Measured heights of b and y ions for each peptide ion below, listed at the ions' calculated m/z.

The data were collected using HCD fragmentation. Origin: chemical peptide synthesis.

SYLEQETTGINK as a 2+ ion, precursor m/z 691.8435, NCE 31
147.11 22 [y1]
251.10 100 [b2]
261.16 42 [y2]
364.19 33 [b3]
374.24 4 [y3]
431.26 26 [y4]
445.73 4 [y8++]
493.23 10 [b4]
510.25 4 [y9++]
532.31 16 [y5]
566.80 7 [y10++]
633.36 27 [y6]
648.33 4 [y11++]
762.40 41 [y7]
890.46 43 [y8]
952.43 5 [b8]
1019.50 55 [y9]
1132.58 35 [y10]

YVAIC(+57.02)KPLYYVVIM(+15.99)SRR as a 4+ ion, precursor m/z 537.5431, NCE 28
175.12 3 [y1]
263.14 18 [b2]
334.18 4 [b3]
389.22 1 [y6++]
438.76 2 [y7++]
447.26 1 [b4]
471.60 1 [y11+++]
514.29 2 [y12+++]
520.29 3 [y8++]
567.64 20 [y13+++]
601.82 3 [y9++]
605.33 14 [y14+++]
629.01 100 [y15+++]
658.35 2 [b16+++]
658.36 2 [y10++]
662.03 12 [y16+++]
678.37 1 [y5]
685.86 1 [b11++]
706.89 37 [y11++]
770.94 11 [y12++]
832.44 1 [b7]
850.95 19 [y13++]
907.49 1 [y14++]
1108.59 1 [b9]

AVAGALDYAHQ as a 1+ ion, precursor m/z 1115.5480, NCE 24
147.08 1 [y1]
284.14 45 [y2]
355.17 24 [y3]
370.21 4 [b5]
483.29 4 [b6]
518.24 43 [y4]
598.32 8 [b7]
633.26 24 [y5]
746.35 11 [y6]
761.38 22 [b8]
817.38 4 [y7]
832.42 39 [b9]
874.41 19 [y8]
945.44 24 [y9]
969.48 100 [b10]
1044.51 1 [y10]

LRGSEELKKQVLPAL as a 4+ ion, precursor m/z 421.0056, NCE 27
132.10 100 [y1]
203.14 11 [y2]
272.15 3 [b5++]
300.19 2 [y3]
336.67 12 [b6++]
393.21 7 [b7++]
414.25 10 [b4]
423.58 5 [b11+++]
457.26 2 [b8++]
461.28 25 [b12+++]
493.63 26 [b13+++]
517.31 51 [b14+++]
543.29 21 [b5]
585.34 5 [b10++]
634.87 13 [b11++]
672.33 64 [b6]
677.90 8 [y12++]
691.41 55 [b12++]
785.42 21 [b7]
913.51 7 [b8]

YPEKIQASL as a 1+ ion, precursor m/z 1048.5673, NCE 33
261.12 39 [b2]
390.17 52 [b3]
518.26 100 [b4]
631.34 91 [b5]
659.41 19 [y6]
759.40 43 [b6]
788.45 5 [y7]
830.44 44 [b7]
885.50 10 [y8]
917.47 17 [b8]

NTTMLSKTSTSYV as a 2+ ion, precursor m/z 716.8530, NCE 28
118.09 13 [y1]
216.10 100 [b2]
281.15 53 [y2]
317.15 23 [b3]
368.18 7 [y3]
448.19 15 [b4]
533.27 6 [b10++]
556.26 8 [y5]
558.78 9 [y10++]
561.27 13 [b5]
576.78 2 [b11++]
648.30 9 [b6]
657.31 8 [y6]
658.31 5 [b12++]
785.40 23 [y7]
872.44 58 [y8]
877.44 10 [b8]
964.48 10 [b9]
985.52 55 [y9]
1065.52 3 [b10]
1116.56 42 [y10]
1152.56 9 [b11]
1217.61 36 [y11]

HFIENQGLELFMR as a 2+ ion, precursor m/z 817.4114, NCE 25
175.12 10 [y1]
285.13 100 [b2]
398.22 24 [b3]
453.23 9 [y3]
527.26 20 [b4]
566.31 12 [y4]
641.30 12 [b5]
695.35 4 [y5]
748.88 13 [y12++]
769.36 16 [b6]
865.46 30 [y7]
939.47 5 [b8]
993.52 15 [y8]
1068.51 10 [b9]
1107.56 28 [y9]
1181.59 9 [b10]
1236.60 44 [y10]
1349.69 85 [y11]
1496.76 18 [y12]

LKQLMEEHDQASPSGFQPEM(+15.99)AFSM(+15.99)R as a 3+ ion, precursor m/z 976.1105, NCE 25
242.19 11 [b2]
370.24 6 [b3]
409.19 10 [y3]
483.33 4 [b4]
500.71 38 [y8++]
556.25 11 [y4]
564.74 4 [y9++]
626.80 3 [b10++]
627.29 11 [y5]
662.32 11 [b11++]
666.79 2 [y11++]
705.84 24 [b12++]
743.41 4 [b6]
754.36 4 [b13++]
758.83 45 [y13++]
774.33 5 [y6]
797.88 10 [b14++]
802.35 7 [y14++]
826.39 10 [b15++]
899.93 17 [b16++]
903.37 5 [y7]
963.95 56 [b17++]
1000.42 100 [y8]
1009.51 4 [b8]
1124.54 6 [b9]
1128.48 13 [y9]
1156.98 3 [y20++]
1252.60 5 [b10]
1323.64 11 [b11]
1332.57 6 [y11]
1343.07 4 [y23++]
1410.67 26 [b12]
1516.66 8 [y13]
1798.84 2 [b16]
1926.90 3 [b17]

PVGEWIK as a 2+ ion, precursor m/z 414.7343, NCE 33
147.11 40 [y1]
197.13 31 [b2]
254.15 7 [b3]
260.20 30 [y2]
383.19 25 [b4]
446.28 23 [y3]
569.27 17 [b5]
575.32 4 [y4]
632.34 100 [y5]
682.36 3 [b6]
731.41 63 [y6]

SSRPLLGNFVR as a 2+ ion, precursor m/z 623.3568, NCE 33
175.07 10 [b2]
175.12 63 [y1]
274.19 4 [y2]
331.17 72 [b3]
356.21 1 [b7++]
413.23 5 [b8++]
421.26 3 [y3]
458.27 22 [y8++]
486.77 9 [b9++]
535.30 4 [y4]
536.32 7 [y9++]
541.31 7 [b5]
579.84 2 [y10++]
592.32 24 [y5]
654.39 8 [b6]
705.40 18 [y6]
711.41 5 [b7]
818.49 8 [y7]
825.46 22 [b8]
915.54 100 [y8]
972.53 18 [b9]
1071.59 16 [b10]

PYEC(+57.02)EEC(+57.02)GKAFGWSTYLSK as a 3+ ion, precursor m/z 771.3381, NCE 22
147.11 6 [y1]
234.14 9 [y2]
261.12 26 [b2]
347.23 4 [y3]
390.17 16 [b3]
550.20 4 [b4]
577.22 4 [b9++]
611.34 5 [y5]
612.74 27 [b10++]
679.24 6 [b5]
686.27 16 [b11++]
698.37 12 [y6]
752.87 10 [y13++]
807.82 5 [b13++]
808.28 10 [b6]
817.39 11 [y14++]
851.34 4 [b14++]
881.91 9 [y15++]
884.45 8 [y7]
941.47 24 [y8]
961.92 41 [y16++]
968.31 5 [b7]
983.39 4 [b16++]
1026.45 100 [y17++]
1039.93 3 [b17++]
1088.54 16 [y9]
1107.98 45 [y18++]
1159.58 15 [y10]

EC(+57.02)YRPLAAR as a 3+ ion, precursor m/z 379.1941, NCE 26
159.10 1 [y3++]
175.12 12 [y1]
246.16 7 [y2]
264.17 8 [y5++]
290.08 1 [b2]
317.19 31 [y3]
342.22 49 [y6++]
423.75 100 [y7++]
430.28 11 [y4]
503.77 23 [y8++]
527.33 38 [y5]
609.24 1 [b4]

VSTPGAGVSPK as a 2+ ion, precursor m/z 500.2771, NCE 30
147.11 21 [y1]
187.11 15 [b2]
244.17 26 [y2]
331.20 13 [y3]
356.70 100 [y8++]
407.23 35 [y9++]
487.29 6 [y5]
558.32 10 [y6]
615.35 20 [y7]
712.40 93 [y8]
813.45 17 [y9]
900.48 13 [y10]